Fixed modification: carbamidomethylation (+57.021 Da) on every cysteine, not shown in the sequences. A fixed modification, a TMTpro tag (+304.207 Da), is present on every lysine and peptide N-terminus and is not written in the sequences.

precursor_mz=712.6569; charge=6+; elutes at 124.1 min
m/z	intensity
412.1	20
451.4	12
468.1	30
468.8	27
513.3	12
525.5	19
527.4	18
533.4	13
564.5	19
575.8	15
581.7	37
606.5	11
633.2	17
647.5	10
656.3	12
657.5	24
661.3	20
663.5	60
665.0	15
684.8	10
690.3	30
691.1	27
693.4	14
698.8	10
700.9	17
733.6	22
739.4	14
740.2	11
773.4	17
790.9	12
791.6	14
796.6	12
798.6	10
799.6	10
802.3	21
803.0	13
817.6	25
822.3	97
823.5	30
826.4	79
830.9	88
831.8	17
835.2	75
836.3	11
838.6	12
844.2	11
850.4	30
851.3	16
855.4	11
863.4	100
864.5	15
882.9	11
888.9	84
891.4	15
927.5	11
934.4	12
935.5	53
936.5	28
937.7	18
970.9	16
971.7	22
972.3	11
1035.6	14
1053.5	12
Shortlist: {"CVEELPEWNFDGSSTFQSEGSNSDMYLHPVAMFR": "99%"}
Chemical formula: C181[13C]7H273N45[15N]2O61S3; Calculated monoisotopic mass: 4269.9043 Da; Precursor error: -1.5 ppm; Bond coverage: 4 of 33; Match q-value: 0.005; Order not fixed by the main ion series: C1-E3, P6-Q17, S18-R34
Interpreted peaks: b4 (822.3), b5 (935.5), b5 M+1 (936.5), y17 2+ (970.9), b3 (693.4)

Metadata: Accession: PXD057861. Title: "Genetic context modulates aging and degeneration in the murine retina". Species: Mus musculus. Recorded for this sample: material: retina; mixed conditions: nine mouse strains at 4, 12 and 18 months, both sexes, plus pooled carrier channel. Protein digestion was performed with trypsin. For these measurements the instrument was Orbitrap Eclipse and fragmentation was done by CID. Low-resolution MS/MS; allow 0.5 m/z on fragment masses.